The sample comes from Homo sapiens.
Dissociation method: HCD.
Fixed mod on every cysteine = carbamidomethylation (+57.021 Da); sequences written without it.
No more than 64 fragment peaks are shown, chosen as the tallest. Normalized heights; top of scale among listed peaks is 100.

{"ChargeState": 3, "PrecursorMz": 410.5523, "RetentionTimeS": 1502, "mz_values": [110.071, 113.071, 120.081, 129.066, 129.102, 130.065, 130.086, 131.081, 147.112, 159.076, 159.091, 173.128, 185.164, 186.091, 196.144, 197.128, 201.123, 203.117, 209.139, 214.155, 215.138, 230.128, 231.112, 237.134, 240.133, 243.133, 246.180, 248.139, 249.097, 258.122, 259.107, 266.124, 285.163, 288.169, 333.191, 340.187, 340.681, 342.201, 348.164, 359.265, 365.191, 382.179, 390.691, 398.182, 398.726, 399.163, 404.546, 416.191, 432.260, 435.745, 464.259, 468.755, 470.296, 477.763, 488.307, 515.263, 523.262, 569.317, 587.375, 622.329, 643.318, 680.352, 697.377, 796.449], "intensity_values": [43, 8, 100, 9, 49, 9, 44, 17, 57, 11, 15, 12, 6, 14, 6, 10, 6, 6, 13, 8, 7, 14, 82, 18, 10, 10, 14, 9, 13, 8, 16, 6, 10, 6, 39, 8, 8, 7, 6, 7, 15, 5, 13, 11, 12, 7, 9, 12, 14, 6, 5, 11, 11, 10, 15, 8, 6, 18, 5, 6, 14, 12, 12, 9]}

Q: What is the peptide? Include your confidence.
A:
1. QFGTVQHVWK (prob. 99%)

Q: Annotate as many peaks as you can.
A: 110.071 = immonium H, 120.081 = immonium F, 129.102 = y1-H2O+, 130.086 = y1-NH3+, 131.081 = internal GT-CO, 147.112 = y1+, 159.076 = internal GT, 159.091 = immonium W, 173.128 = internal TV-CO, 201.123 = internal TV, 209.139 = internal HV-CO, 237.134 = internal HV, 248.139 = a2+, 258.122 = b2-H2O+, 259.107 = b2-NH3+, 266.124 = internal QH, 285.163 = y4++, 333.191 = y2+, 340.681 = y5-NH3++, 365.191 = internal VQH, 390.691 = b7-H2O++, 398.726 = y6++, 404.546 = prec-H2O+++, 416.191 = b4-H2O+, 432.260 = y3+, 464.259 = internal VQHV, 468.755 = y8-H2O++, 477.763 = y8++, 515.263 = b5-H2O+, 569.317 = y4+, 643.318 = b6-H2O+, 680.352 = y5-NH3+, 697.377 = y5+, 796.449 = y6+

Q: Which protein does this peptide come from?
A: CD177 antigen (CD177, Q8N6Q3), residues 25 to 34.

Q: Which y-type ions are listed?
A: y1, y2, y3, y4, y5, y6 and y8.